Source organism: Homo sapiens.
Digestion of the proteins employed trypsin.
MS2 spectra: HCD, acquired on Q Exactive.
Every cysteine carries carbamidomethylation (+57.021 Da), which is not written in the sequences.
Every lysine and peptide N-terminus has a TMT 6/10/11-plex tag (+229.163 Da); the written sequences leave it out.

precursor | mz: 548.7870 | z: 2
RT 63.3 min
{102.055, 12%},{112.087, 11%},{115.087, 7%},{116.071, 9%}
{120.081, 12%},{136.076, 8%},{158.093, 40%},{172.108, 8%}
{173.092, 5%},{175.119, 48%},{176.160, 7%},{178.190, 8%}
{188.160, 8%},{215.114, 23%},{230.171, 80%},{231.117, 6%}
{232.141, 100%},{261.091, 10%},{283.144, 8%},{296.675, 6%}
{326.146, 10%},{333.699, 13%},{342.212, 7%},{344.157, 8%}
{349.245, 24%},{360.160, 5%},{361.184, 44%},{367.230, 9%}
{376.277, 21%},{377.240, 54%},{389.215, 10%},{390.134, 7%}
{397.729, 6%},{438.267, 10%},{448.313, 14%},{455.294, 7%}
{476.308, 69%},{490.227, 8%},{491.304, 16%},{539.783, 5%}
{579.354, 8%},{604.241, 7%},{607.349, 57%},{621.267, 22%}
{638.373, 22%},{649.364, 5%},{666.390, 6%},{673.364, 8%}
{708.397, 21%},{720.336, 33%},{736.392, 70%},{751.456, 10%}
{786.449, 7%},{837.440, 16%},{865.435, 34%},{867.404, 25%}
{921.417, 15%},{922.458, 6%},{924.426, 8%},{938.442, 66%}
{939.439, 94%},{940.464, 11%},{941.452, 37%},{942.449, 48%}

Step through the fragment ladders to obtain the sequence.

Precursor m/z 548.7870, charge 2+, neutral mass 1095.559 Da.

y ladder, starting at 19.018 for water plus a proton, read from the C-terminus:
y1 175.119: +156.101 = R
y2 232.141: +57.022 = G
y3 361.184: +129.043 = E
y4 490.227: +129.043 = E
y5 621.267: +131.040 = M
y6 720.336: +99.069 = V
Interval from the last y ion to the full peptide (MH+): 376.23 = F with the terminal +229.16

b ions: N-terminus first, starting mass one proton (1.007):
b1 377.240: +376.233 = F with the terminal +229.16
b2 476.308: +99.068 = V
b3 607.349: +131.041 = M
b4 736.392: +129.043 = E
b5 865.435: +129.043 = E
b6 922.458: +57.023 = G
(MH+ - H2O) less the final b ion: 156.10 = R

The match is the peptide FVMEEGR. Its calculated mass is 1095.559 Da.

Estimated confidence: 99%
Explained peaks: 175.12 (y1) | 232.14 (y2) | 361.18 (y3) | 490.23 (y4) | 621.27 (y5) | 720.34 (y6) | 377.24 (b1) | 476.31 (b2) | 607.35 (b3) | 736.39 (b4) | 865.44 (b5) | 922.46 (b6) | 158.09 (y1-NH3) | 215.11 (y2-NH3) | 344.16 (y3-NH3) | 604.24 (y5-NH3) | 349.25 (a1) | 448.31 (a2) | 579.35 (a3) | 708.40 (a4) | 837.44 (a5) | 539.78 (precursor-H2O^2) | 231.12 (int(VM)) | 261.09 (int(ME)) | 360.16 (int(VME)) | 390.13 (int(MEE)) | 102.06 (immonium E) | 112.09 (immonium R-NH3) | 120.08 (immonium F) | 230.17 (whole tag)